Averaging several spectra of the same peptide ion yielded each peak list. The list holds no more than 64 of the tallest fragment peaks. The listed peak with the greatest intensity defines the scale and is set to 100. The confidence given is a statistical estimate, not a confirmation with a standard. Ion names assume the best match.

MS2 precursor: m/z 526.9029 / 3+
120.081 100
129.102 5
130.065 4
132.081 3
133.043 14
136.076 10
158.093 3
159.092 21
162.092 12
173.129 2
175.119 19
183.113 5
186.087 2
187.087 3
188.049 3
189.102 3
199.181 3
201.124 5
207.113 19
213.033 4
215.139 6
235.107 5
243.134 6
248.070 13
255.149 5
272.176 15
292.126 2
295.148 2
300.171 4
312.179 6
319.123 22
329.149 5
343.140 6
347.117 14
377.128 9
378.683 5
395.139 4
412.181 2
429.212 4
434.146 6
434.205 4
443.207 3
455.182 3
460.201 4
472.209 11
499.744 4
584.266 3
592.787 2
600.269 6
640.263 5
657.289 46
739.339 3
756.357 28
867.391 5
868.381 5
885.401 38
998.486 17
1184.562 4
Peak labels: 175.119 (y1), 312.179 (y2), 472.209 (y3), 600.269 (y4), 657.289 (y5), 329.149 (y5²⁺), 756.357 (y6), 378.683 (y6²⁺), 885.401 (y7), 443.207 (y7²⁺), 998.486 (y8), 499.744 (y8²⁺), 1184.562 (y9), 592.787 (y9²⁺), 235.107 (b2), 395.139 (b3), 158.093 (y1-NH3), 295.148 (y2-NH3), 455.182 (y3-NH3), 292.126 (y4-NH3²⁺), 640.263 (y5-NH3), 739.339 (y6-NH3), 867.391 (y7-H2O), 868.381 (y7-NH3), 377.128 (b3-H2O), 207.113 (a2), 186.087 (internal-GQ), 215.139 (internal-IE-CO), 243.134 (internal-IE), 248.070 (internal-SC[Carbamidomethyl]), 272.176 (internal-WI-CO), 300.171 (internal-WI), 319.123 (internal-C[Carbamidomethyl]W-CO), 347.117 (internal-C[Carbamidomethyl]W), 429.212 (internal-WIE), 434.146 (internal-SC[Carbamidomethyl]W), 460.201 (internal-C[Carbamidomethyl]WI), 120.081 (imm F), 133.043 (imm C(cam)), 159.092 (imm W)
Leading candidate: FSC[Carbamidomethyl]WIEVGQC[Carbamidomethyl]HR (prob. 99%)
Mods: carbamidomethylation on C3 and carbamidomethylation on C10 | Molecular formula: C68H99N21O19S2 | Monoisotopic mass: 1577.6868 Da | Share of listed intensity explained: 85% | Backbone bonds with an ion: 10 of 11 | Order taken from the database: F1-S2

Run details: The sample under study is from Escherichia coli. Which fragmentation method? HCD.